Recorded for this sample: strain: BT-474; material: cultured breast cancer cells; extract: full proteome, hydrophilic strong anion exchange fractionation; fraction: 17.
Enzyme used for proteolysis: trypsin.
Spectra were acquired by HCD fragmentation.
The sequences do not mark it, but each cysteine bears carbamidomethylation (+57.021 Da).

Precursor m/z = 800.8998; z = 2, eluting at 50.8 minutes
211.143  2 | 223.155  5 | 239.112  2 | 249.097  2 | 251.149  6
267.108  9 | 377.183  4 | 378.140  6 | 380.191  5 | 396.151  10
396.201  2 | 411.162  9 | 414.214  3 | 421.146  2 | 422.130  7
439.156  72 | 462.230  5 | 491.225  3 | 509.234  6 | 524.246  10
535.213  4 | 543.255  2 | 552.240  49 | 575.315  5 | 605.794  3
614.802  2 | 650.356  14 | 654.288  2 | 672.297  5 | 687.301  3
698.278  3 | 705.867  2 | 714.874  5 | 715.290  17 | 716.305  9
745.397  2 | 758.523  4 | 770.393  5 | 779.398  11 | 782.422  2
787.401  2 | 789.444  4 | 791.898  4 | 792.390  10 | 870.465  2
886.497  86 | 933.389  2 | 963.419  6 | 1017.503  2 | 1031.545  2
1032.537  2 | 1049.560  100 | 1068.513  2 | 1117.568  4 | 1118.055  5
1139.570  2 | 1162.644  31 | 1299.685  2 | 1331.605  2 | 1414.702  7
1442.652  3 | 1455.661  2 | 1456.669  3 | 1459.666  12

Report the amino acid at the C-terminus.
Arginine (R).

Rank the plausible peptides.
{"(carb)-EEHIYPTIIGTER": "99%"}

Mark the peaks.
y4	462.230
y5	575.315
y7	789.444
y8	886.497
y9	1049.560
y10	1162.644
y11(2+)	650.356
y12(2+)	714.874
b3	439.156
b4	552.240
b9	1139.570
y9-H2O	1031.545
y9-NH3	1032.537
y12-H2O(2+)	705.867
b3-H2O	421.146
a3	411.162
a4	524.246
parent-H2O(2+)	791.898
parent-NH3(2+)	792.390
int HI-CO	223.155
int EH-CO	239.112
int EH-H2O	249.097
int HI	251.149
int EH	267.108
int EHI	380.191
int HIY	414.214
int EHIY	543.255

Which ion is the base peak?
That peak, m/z 1049.560, is y9: the last 9 residues (YPTIIGTER), charge 1+.